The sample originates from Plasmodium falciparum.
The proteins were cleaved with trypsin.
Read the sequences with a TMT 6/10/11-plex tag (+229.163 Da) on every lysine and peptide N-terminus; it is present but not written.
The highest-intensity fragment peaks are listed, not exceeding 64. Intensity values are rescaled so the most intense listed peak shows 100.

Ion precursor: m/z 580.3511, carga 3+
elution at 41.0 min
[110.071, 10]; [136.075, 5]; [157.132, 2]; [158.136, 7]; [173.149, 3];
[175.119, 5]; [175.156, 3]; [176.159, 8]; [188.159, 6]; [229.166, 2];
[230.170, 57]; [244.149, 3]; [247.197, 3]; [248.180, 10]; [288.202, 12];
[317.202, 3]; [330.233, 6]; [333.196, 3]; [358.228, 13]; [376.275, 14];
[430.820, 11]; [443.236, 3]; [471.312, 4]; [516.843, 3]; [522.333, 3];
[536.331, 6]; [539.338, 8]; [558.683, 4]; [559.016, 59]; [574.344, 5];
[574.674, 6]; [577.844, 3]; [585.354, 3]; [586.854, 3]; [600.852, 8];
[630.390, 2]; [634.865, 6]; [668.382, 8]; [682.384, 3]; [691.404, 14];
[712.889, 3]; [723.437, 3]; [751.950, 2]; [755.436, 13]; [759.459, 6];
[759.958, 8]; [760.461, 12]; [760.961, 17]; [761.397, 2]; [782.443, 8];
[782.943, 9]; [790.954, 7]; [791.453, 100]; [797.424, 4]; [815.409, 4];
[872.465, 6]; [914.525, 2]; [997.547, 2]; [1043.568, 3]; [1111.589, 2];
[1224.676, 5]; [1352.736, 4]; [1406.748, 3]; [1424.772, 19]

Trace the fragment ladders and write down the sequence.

The neutral mass is 1738.031 Da for the 3+ precursor at m/z 580.3511.

Here is the y series, read from the C-terminus and starting from water plus a proton (19.018):
y1 376.275: +357.257 = K(+229.16)
y2 539.338: +163.063 = Y
y3 668.382: +129.044 = E
y4 797.424: +129.042 = E
Step from the last y ion to MH+: 941.61 = an unresolved gap

b ladder as read from the N-terminus, with a proton (1.007) as the base:
b1 358.228: +357.221 = Q with the terminal +229.16
b2 471.312: +113.084 = L/I
b3 585.354: +114.042 = N

Given the precursor mass, the b ion at 585.354 and the y ion at 797.424 break bonds that are 357.27 apart: K(+229.16)

The matched peptide is QLNKEEYK, calculated mass 1738.023 Da. The steps do not tell L from I, so the letters chosen there are not shown by the ladders.

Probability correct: 99%
Peaks accounted for: 230.170 = whole tag, 376.275 = y1, 691.404 = y7(2+), 358.228 = b1, 668.382 = y3, 539.338 = y2, 600.852 = b6(2+), 634.865 = y6(2+), 536.331 = b5(2+), 574.674 = parent-NH3(3+), 330.233 = a1, 136.075 = immonium Y, 574.344 = parent-H2O(3+), 471.312 = b2, 797.424 = y4, 577.844 = y5(2+), 682.384 = b7(2+), 585.354 = b3